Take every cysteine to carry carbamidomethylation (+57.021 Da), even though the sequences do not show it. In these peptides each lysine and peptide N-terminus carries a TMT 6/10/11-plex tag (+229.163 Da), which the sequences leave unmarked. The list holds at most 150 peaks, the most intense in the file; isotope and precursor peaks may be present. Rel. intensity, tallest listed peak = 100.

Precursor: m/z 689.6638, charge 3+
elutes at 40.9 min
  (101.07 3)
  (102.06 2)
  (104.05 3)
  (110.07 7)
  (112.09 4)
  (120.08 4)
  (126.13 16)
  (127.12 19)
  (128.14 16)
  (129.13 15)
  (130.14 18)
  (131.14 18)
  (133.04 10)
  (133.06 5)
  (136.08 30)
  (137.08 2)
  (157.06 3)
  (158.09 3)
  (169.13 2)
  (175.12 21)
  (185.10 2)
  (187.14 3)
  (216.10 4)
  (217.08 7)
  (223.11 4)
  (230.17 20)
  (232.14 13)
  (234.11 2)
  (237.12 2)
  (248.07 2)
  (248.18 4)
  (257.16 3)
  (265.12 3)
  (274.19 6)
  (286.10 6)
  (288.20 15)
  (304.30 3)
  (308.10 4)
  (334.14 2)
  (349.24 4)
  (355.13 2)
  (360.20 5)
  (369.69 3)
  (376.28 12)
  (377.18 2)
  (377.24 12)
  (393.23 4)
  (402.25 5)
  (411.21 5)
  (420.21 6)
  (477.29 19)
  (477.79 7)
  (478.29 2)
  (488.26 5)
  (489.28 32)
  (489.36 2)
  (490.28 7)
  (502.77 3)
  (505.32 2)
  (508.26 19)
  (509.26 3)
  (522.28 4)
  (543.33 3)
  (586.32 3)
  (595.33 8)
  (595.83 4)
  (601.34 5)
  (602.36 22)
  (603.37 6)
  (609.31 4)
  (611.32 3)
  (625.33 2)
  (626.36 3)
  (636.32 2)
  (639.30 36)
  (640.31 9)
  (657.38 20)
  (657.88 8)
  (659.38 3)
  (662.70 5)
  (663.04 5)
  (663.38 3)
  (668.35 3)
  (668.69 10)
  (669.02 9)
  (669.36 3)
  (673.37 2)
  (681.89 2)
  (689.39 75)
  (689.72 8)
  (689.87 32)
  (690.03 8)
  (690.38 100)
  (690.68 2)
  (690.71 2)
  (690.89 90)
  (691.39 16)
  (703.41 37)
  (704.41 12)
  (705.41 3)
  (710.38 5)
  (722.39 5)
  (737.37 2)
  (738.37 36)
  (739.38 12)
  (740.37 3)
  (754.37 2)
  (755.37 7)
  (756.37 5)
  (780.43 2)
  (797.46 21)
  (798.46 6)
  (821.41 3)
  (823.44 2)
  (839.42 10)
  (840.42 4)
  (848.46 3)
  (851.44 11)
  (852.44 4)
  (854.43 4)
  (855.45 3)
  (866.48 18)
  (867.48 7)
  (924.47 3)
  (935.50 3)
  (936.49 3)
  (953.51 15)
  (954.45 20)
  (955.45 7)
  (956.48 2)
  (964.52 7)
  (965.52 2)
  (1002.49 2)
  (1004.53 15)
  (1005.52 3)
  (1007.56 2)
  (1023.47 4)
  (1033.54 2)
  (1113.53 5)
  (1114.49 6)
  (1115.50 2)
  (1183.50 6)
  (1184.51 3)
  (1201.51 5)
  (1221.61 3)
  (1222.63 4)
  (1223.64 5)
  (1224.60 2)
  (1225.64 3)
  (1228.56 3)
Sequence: YDMVTDCSYTISQVR
Est. probability: 0.99
Could also be: none found
Mods: only the fixed ones | Molecular formula: C85[13C]4H140N21[15N]O30S2 | Monoisotopic mass: 2065.9652 Da | Bond coverage: 14 of 14 | Source protein: Olfactomedin-like protein 3 (Olfml3, B0BNI5) | Protein's organism: Rattus norvegicus | Measured neutral mass: 2065.970 Da | Stretches of unproven order: none
Peaks accounted for: 101.07 immonium Q | 104.05 immonium M | 112.09 immonium R-NH3 | 126.13 reporter | 127.12 reporter | 128.14 reporter | 129.13 reporter | 130.14 reporter | 131.14 reporter | 133.04 immonium C(cam) | 136.08 immonium Y | 137.08 immonium Y isotope | 158.09 y1-NH3+ | 175.12 y1+ | 216.10 internal-SQ | 217.08 internal-TD | 230.17 cleaved tag | 237.12 internal-YT-CO | 248.07 internal-CS | 257.16 y2-NH3+ | 265.12 internal-YT | 274.19 y2+ | 393.23 b1+ | 402.25 y3+ | 489.28 y4+ | 490.28 y4+ isotope | 508.26 b2+ | 509.26 b2+ isotope | 602.36 y5+ | 603.37 y5+ isotope | 639.30 b3+ | 640.31 b3+ isotope | 703.41 y6+ | 704.41 y6+ isotope | 705.41 y6+ 2nd isotope | 710.38 a4+ | 738.37 b4+ | 739.38 b4+ isotope | 740.37 b4+ 2nd isotope | 821.41 b5-H2O+ | 839.42 b5+ | 840.42 b5+ isotope | 848.46 y7-H2O+ | 866.48 y7+ | 867.48 y7+ isotope | 935.50 y8-H2O+ | 936.49 y8-NH3+ | 953.51 y8+ | 954.45 b6+ | 955.45 b6+ isotope | 1113.53 y9+ | 1114.49 b7+ | 1115.50 b7+ isotope | 1183.50 b8-H2O+ | 1184.51 b8-H2O+ isotope | 1201.51 b8+ | 1228.56 y10+

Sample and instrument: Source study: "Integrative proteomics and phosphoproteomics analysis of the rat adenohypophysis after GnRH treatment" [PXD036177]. The sample was obtained from Rattus norvegicus. The proteins had been digested by trypsin. Mass spectrometer Q Exactive HF, fragmentation HCD.